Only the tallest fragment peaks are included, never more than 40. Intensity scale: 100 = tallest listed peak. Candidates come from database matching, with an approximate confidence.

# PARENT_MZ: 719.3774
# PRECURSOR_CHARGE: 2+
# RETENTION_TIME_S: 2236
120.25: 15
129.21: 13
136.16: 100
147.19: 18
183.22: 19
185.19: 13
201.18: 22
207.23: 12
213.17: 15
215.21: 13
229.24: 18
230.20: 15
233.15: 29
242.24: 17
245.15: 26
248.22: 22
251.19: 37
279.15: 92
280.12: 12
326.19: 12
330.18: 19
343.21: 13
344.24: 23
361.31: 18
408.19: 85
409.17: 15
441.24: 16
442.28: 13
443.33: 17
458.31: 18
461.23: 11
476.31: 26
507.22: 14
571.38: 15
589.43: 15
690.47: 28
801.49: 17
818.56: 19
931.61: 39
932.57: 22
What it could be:
1. YDEVLQTLDITK [99%]
PTMs: none
Calculated mass: 1436.7399 Da
Explained intensity: 56%
Bonds covered: 10 of 11
Source protein: Caprin homolog (409086, A0A7M7R323)
Protein's organism: Apis mellifera
Stretches of unproven order: Y1-D2
Labelled peaks: 129.21 -> y1-H2O, 147.19 -> y1, 248.22 -> y2, 251.19 -> a2, 279.15 -> b2, 344.24 -> y3-NH3, 361.31 -> y3, 408.19 -> b3, 409.17 -> b3 iso1, 458.31 -> y4-H2O, 476.31 -> y4, 507.22 -> b4, 571.38 -> y5-H2O or y10-H2O++, 589.43 -> y5, 690.47 -> y6, 801.49 -> y7-NH3, 818.56 -> y7, 931.61 -> y8, 932.57 -> y8 iso1

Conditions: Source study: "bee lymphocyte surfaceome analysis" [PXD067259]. Species sampled: Apis mellifera. Conditions of this sample: material: hemocytes; extract: cell-surface tryptic shaving peptides. Protease for the digest: trypsin. How were the spectra acquired? On Orbitrap Exploris 240, using HCD. Fragment m/z values are accurate only to about 0.5.